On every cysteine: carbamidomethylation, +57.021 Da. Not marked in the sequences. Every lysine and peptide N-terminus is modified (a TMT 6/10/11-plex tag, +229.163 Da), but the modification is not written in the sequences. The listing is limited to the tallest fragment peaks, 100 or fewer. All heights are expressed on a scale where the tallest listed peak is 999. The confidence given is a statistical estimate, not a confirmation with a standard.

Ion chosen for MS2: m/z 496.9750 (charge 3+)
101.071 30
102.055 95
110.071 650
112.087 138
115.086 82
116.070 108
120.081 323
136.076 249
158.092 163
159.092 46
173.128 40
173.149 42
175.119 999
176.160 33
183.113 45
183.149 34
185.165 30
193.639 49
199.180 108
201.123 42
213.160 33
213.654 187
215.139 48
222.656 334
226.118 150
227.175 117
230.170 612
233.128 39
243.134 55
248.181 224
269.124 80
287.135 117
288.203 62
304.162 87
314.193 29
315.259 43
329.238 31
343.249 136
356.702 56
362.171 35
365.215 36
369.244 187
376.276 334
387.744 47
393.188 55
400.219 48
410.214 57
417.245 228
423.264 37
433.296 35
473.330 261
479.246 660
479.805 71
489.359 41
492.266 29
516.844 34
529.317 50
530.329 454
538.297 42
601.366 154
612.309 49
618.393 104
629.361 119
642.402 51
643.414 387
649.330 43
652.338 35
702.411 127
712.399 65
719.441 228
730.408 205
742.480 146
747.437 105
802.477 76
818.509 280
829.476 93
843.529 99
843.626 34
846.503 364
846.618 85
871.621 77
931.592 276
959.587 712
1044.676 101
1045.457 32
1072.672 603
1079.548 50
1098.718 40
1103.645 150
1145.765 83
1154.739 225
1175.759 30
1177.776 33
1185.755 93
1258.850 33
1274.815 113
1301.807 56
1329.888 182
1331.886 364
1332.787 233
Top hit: RPYTVILIER (confidence 0.99)
PTMs: only the fixed ones | Formula: C66[13C]4H118N17[15N]O17 | Theoretical neutral mass: 1487.9027 Da | Matched intensity: 50% | Bonds covered: 8 of 9 | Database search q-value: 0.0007 | Protein's organism: Homo sapiens | Neutral mass: 1487.903 Da | Residues whose order the peaks leave open: P2-Y3
Ion assignments: {"175.119": "y1", "304.162": "y2", "417.245": "y3", "530.329": "y4", "643.414": "y5", "742.480": "y6", "843.529": "y7", "1103.645": "y9", "193.639": "b1^2", "747.437": "b4", "846.503": "b5", "959.587": "b6", "1072.672": "b7", "1185.755": "b8", "158.092": "y1-17", "287.135": "y2-17", "400.219": "y3-17", "629.361": "b3-17", "730.408": "b4-17", "365.215": "b4-18^2", "829.476": "b5-17", "618.393": "a3", "719.441": "a4", "818.509": "a5", "931.592": "a6", "1044.676": "a7", "362.171": "PYT internal", "102.055": "imm(E)", "112.087": "imm(R-17)", "136.076": "imm(Y)", "230.170": "whole tag"}

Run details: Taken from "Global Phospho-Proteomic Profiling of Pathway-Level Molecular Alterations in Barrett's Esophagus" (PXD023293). Source organism: Homo sapiens. Experimental condition: material: esophageal biopsy; multiplexed: Barrett's esophagus, paired adjacent normal and non-Barrett's control biopsies. Digestion protease: trypsin. Data acquired on Q Exactive HF-X. Charge deconvolution was applied to those fragments whose charge was readable.